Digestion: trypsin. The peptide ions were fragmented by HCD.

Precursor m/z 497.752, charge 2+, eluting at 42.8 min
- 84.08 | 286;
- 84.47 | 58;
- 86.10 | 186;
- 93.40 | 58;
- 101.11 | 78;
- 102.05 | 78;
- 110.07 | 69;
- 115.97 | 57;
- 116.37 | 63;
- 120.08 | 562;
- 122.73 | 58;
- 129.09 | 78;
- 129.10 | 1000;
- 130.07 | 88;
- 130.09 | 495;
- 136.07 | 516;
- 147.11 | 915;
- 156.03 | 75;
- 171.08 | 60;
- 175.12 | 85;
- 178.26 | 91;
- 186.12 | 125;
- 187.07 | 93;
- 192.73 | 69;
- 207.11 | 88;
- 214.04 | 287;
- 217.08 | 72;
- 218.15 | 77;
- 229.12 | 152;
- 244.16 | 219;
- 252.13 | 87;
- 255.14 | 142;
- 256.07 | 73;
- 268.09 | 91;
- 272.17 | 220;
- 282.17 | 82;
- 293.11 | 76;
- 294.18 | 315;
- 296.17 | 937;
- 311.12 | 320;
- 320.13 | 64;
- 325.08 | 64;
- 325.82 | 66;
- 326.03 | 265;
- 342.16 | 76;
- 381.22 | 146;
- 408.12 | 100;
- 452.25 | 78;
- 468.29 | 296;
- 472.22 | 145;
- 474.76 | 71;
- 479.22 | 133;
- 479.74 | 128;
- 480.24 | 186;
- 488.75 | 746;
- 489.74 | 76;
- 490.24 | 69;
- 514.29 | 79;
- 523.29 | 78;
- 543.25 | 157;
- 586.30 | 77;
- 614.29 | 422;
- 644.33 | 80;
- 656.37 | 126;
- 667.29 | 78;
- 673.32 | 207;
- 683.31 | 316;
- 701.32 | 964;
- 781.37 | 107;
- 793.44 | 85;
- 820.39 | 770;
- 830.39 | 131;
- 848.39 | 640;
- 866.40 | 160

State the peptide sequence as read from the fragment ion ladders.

Neutral mass 993.489 Da (precursor m/z 497.752, 2+).

We read the y series from the C-terminus, starting from water plus a proton (19.018):
y1 147.11: +128.09 = K
y2 294.18: +147.07 = F
y3 381.22: +87.04 = S
y4 452.25: +71.03 = A
y5 523.29: +71.04 = A
y7 781.37: +258.08 = a gap consistent with E + E
Gap between the last y ion and the whole peptide (MH+): 213.13 = a gap (could be G + R, or N + V, in either order)

Stepping through the b ions from the N-terminus, beginning from a proton (1.007):
b? 472.22: +471.21 = a gap, not read here
b? 543.25: +71.03 = A
b? 614.29: +71.04 = A
b? 701.32: +87.03 = S
b? 848.39: +147.07 = F
From the final b ion to the whole peptide (MH+ minus water): 128.10 = K

Combined: <213.13><258.08>AASFK. These steps give only the mass of each gap.

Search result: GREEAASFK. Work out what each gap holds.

GR weighs 213.123, for the gap of 213.13.
EE weighs 258.085, for the gap of 258.08.
Whole peptide: calculated 993.488 Da, measured 993.489.

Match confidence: firm
Annotated peaks:
imm K-NH3 84.08
imm K 101.11
imm E 102.05
imm F 120.08
y1-H2O 129.10
y1-NH3 130.09
y1 147.11
y2 294.18
b7-H2O 2+ 342.16
y3 381.22
y4 452.25
b4 472.22
parent-H2O 2+ 488.75
y5 523.29
b5 543.25
b6 614.29
a7 673.32
b7-H2O 683.31
b7 701.32
y7 781.37
a8 820.39
b8 848.39